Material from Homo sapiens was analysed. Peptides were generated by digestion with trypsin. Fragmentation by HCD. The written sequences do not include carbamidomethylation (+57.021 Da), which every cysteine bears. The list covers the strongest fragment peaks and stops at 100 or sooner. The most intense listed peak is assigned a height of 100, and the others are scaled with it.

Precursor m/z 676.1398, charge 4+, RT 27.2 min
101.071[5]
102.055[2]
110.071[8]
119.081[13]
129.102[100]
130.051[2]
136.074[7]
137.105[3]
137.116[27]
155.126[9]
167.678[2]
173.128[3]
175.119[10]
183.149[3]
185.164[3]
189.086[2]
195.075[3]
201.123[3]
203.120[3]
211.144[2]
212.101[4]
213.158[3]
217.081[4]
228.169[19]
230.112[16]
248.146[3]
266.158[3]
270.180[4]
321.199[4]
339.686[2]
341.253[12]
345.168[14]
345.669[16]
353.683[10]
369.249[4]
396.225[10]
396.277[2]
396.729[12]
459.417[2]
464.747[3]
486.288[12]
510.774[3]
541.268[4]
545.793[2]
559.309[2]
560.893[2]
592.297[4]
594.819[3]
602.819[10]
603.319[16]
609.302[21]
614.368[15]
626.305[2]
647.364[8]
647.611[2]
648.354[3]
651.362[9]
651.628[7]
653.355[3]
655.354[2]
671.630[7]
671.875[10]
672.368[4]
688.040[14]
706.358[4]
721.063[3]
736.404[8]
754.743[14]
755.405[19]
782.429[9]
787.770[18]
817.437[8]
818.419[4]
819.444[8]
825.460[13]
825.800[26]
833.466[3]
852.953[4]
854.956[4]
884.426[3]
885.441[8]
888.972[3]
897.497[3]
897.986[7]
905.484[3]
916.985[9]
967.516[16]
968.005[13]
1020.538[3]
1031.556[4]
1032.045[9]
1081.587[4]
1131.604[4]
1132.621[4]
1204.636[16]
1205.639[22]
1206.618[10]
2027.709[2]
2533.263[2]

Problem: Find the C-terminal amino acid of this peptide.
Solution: R, that is, arginine.

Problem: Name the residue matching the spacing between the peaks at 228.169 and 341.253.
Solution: The two peaks differ by 113.084; this matches leucine or isoleucine (L/I), residue mass 113.084.

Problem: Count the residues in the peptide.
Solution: Residues: 24.

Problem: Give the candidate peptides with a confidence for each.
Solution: VKIVTVKTQAYQDQKPGTSGLRKR
Probability correct: 99%

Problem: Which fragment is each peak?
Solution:
| m/z | ion |
|---|---|
| 825.800 | y22+++ iso1 |
| 228.169 | b2 |
| 787.770 | y21+++ |
| 967.516 | y17++ |
| 614.368 | y11++ |
| 688.040 | y18+++ |
| 754.743 | y20+++ |
| 825.460 | y22+++ |
| 341.253 | b3 |
| 486.288 | y9++ |
| 671.875 | y12++ |
| 175.119 | y1 |
| 916.985 | y16++ |
| 817.437 | y14++ |
| 136.074 | imm(Y) |
| 671.630 | prec-H2O++++ |
| 101.071 | imm(Q) |
| 852.953 | y15++ |
| 1131.604 | y20++ |
| 1031.556 | y18++ |
| 721.063 | y19+++ |
| 211.144 | b2-NH3 |

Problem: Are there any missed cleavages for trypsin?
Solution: The peptide has 4, after K2, K7, R22 and K23.

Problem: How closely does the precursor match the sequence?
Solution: Against the calculated m/z of 676.1422, the error is -3.6 ppm.

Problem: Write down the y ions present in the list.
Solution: y1, y9, y11, y12, y14, y15, y16, y17, y18, y19, y20, y21 and y22.

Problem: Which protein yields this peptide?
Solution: Phosphoglucomutase-1 (PGM1, P36871), residues 2 to 25.